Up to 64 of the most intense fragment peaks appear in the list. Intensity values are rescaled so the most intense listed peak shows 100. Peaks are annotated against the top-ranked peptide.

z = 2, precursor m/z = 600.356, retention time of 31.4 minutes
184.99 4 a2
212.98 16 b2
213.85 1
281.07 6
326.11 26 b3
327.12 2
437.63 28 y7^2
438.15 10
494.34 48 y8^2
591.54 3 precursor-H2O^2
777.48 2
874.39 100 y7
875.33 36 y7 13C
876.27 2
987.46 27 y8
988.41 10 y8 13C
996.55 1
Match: LVLYLSELIH
Confidence: 0.60

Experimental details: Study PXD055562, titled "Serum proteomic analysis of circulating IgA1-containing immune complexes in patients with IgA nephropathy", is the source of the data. Origin (species): Homo sapiens. The study asks which serum proteins travel with IgA1 in circulating immune complexes in IgA nephropathy. Serum IgA1 from patients and healthy controls was purified and separated by size exclusion chromatography into three molecular forms: immune complexes, polymeric IgA1 and monomeric IgA1. Each form was proteolytically digested and its proteome profiled by LC-MS. Cleaved with trypsin. The instrument in this experiment was LTQ Orbitrap Velos. Low-resolution MS/MS; allow 0.5 m/z on fragment masses.